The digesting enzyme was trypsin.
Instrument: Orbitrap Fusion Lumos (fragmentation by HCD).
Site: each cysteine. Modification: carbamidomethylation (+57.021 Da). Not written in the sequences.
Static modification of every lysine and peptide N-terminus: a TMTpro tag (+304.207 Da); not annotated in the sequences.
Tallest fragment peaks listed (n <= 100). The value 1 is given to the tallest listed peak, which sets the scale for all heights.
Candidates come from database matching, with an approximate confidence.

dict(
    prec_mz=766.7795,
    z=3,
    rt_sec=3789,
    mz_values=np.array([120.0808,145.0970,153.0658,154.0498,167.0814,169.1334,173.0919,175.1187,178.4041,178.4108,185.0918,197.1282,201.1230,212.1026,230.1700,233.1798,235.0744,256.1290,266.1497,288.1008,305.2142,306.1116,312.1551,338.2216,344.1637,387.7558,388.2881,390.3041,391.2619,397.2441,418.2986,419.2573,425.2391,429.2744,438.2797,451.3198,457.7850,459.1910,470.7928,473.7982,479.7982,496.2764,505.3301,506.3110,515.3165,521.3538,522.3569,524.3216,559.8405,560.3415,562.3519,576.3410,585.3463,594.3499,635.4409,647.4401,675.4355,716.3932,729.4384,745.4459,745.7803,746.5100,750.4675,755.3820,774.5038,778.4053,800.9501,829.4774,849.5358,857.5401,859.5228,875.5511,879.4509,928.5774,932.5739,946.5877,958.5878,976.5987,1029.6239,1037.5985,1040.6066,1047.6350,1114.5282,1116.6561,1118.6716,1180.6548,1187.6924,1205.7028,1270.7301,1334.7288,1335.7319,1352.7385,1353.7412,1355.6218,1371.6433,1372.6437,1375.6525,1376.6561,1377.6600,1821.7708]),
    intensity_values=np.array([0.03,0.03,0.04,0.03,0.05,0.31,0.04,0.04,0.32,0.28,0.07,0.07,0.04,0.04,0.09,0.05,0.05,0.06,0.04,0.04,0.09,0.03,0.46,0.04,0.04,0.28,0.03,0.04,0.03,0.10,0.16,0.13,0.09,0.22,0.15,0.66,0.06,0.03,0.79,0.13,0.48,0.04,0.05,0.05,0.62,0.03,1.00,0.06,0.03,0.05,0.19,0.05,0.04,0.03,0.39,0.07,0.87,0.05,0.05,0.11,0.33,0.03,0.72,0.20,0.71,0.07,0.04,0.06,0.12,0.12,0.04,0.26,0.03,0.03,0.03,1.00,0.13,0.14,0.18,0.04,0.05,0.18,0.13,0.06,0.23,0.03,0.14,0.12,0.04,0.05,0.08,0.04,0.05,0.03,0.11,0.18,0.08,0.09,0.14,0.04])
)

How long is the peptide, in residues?
17 residues long.

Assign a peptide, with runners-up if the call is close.
ISGLVTTAASM[Oxidation]PVDIAK - 99%

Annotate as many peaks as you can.
451.3198 = y1; 522.3569 = y2; 635.4409 = y3; 750.4675 = y4; 849.5358 = y5; 946.5877 = y6; 473.7982 = y6++; 1180.6548 = y8; 418.2986 = b1; 505.3301 = b2; 562.3519 = b3; 675.4355 = b4; 774.5038 = b5; 875.5511 = b6; 976.5987 = b7; 1047.6350 = b8; 1118.6716 = b9; 1205.7028 = b10; 1352.7385 = b11; 928.5774 = y6-H2O; 1116.6561 = y8-CH4SO; 857.5401 = b6-H2O; 958.5878 = b7-H2O; 1029.6239 = b8-H2O; 1187.6924 = b10-H2O; 1334.7288 = b11-H2O; 390.3041 = a1; 647.4401 = a4; 746.5100 = a5; 745.4459 = parent-CH4SO+++; 145.0970 = TA-CO internal; 169.1334 = PV-CO internal; 173.0919 = TA internal; 197.1282 = PV internal; 201.1230 = VT internal; 235.0744 = SM[Oxidation] internal; 288.1008 = ASM[Oxidation]-H2O internal; 306.1116 = ASM[Oxidation] internal; 312.1551 = PVD internal; 344.1637 = M[Oxidation]PV internal; 425.2391 = PVDI internal; 459.1910 = M[Oxidation]PVD internal; 496.2764 = PVDIA internal; 305.2142 = whole tag; 1335.7319 = b11-H2O iso1; 1353.7412 = b11 iso1

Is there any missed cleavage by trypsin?
There are none.

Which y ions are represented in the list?
y1, y2, y3, y4, y5, y6 and y8.